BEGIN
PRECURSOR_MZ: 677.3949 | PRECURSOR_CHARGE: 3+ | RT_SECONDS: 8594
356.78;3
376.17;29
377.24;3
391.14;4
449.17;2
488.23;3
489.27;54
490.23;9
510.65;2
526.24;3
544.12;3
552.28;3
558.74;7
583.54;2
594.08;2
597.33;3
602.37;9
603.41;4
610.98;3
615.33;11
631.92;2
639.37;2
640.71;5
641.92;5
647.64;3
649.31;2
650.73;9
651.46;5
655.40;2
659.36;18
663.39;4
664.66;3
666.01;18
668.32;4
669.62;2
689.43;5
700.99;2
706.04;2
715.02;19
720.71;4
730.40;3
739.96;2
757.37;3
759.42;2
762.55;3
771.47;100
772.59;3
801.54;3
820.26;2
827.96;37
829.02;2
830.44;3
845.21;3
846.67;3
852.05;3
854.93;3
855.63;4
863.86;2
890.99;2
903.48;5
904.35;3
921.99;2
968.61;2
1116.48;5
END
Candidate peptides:
* TGLSSEQTVNVLAQILK[TMT6plex] | secure
Modifications: a TMT 6/10/11-plex tag on K17
Chemical formula: C86[13C]4H157N22[15N]O29
Calculated mass: 2029.1622 Da
Backbone bonds with an ion: 7 of 16
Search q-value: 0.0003
From protein: General transcription factor IIF subunit 1 (GTF2F1, P35269)
Neutral mass: 2029.163 Da
Annotated peaks:
y1: 376.17
y1 M+1: 377.24
y2: 489.27
y2 M+1: 490.23
b11++: 558.74
y3: 602.37
y3 M+1: 603.41
b12++: 615.33
b13++: 650.73
b14++: 715.02
y4: 730.40
b15++: 771.47
y5: 801.54
b16++: 827.96
b9: 903.48
b9 M+1: 904.35
b11: 1116.48

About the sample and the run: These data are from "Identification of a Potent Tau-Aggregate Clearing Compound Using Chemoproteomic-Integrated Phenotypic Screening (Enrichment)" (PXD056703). The sample was sourced from Homo sapiens. Digestion: trypsin. Run on Orbitrap Fusion Lumos, fragmented with CID. Expect fragment mass errors of up to 0.5 m/z.